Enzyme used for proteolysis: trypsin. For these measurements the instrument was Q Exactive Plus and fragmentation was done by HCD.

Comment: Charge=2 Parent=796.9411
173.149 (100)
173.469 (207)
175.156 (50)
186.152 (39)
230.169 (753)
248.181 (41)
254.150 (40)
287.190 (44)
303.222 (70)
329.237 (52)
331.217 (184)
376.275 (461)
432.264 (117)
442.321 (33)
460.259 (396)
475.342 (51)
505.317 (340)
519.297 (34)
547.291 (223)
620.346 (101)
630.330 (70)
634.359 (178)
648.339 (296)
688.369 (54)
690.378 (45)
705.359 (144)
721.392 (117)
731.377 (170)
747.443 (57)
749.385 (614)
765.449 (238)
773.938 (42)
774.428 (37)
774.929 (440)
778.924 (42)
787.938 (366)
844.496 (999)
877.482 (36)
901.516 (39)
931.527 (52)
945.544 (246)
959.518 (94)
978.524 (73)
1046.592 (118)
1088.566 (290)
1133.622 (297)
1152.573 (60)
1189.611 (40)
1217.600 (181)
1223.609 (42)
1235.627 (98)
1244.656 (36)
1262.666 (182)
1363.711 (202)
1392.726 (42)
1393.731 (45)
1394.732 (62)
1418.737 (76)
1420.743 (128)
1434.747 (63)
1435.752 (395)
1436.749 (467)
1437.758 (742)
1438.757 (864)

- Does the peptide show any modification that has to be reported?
  Yes. To report: a TMT 6/10/11-plex tag on the N-terminus and a TMT 6/10/11-plex tag on K10.

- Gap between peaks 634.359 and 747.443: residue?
  The residue mass of leucine or isoleucine (L/I) is 113.084, which matches the gap of 113.084.

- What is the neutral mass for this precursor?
  Multiplying (m/z − 1.00728) by 2 gives a neutral mass of 1591.868 Da.

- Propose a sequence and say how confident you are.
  {"(tmt)-TESTTPLEEK(tmt)": "high, 99%"}

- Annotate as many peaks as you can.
  376.28: y1, 505.32: y2, 634.36: y3, 747.44: y4, 844.50: y5, 945.54: y6, 1046.59: y7, 1133.62: y8, 1262.67: y9, 331.22: b1, 460.26: b2, 547.29: b3, 648.34: b4, 749.39: b5, 959.52: b7, 1088.57: b8, 1217.60: b9, 1244.66: y9-H2O, 630.33: b4-H2O, 731.38: b5-H2O, 303.22: a1, 432.26: a2, 519.30: a3, 620.35: a4, 721.39: a5, 931.53: a7, 1189.61: a9, 787.94: prec-H2O++, 230.17: cleaved tag

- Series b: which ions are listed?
  b1, b2, b3, b4, b5, b7, b8 and b9.

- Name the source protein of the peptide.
  Uncharacterized protein (CTHT_0047130, G0S9T7, Chaetomium thermophilum), residues 49 to 58.

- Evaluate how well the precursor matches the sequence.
  That is an error of -2.1 ppm, since the calculated m/z is 796.9428.

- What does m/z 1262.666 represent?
  mz=1262.666; ion=y9; description=the last 9 residues (ESTTPLEEK), charge 1+